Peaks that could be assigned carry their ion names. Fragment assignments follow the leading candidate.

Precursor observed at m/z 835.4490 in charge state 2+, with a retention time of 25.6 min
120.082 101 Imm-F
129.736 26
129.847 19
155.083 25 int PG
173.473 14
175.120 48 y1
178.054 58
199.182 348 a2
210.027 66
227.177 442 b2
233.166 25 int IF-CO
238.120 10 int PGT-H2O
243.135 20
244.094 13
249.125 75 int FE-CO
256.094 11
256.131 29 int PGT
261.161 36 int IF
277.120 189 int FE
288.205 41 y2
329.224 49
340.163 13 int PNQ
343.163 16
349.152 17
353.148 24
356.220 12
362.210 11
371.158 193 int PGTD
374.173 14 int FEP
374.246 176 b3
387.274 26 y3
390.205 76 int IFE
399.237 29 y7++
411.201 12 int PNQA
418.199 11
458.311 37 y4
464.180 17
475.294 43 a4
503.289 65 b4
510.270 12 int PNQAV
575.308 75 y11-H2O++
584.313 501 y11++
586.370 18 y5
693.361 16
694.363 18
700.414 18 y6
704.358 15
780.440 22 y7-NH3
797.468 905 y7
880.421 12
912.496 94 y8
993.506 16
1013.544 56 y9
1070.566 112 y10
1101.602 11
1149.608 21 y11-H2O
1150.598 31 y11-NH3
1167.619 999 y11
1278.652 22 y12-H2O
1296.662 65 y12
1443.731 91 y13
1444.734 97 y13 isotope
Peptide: IIFEPGTDPNQAVIR (firm, 99%)
Mods: none; Elemental formula: C75H120N20O23; Monoisotopic mass: 1668.8835 Da; Matched intensity: 92%; Bonds covered: 13 of 14; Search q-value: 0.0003; Organism: Kuenenia stuttgartiensis; Measured neutral mass: 1668.883 Da; Residues the ladder does not order: none

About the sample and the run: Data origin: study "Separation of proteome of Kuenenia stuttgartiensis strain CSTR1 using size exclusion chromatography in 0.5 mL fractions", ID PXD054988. Organism: Candidatus Kuenenia stuttgartensis. Sample conditions: run type: fraction series; strain: CSTR1; material: cell extract; extract: size exclusion fraction F3 (0.5 mL); fraction: F3. The peptides come from proteins digested with trypsin. The peptide ions were fragmented by HCD; the mass spectrometer was Orbitrap Fusion.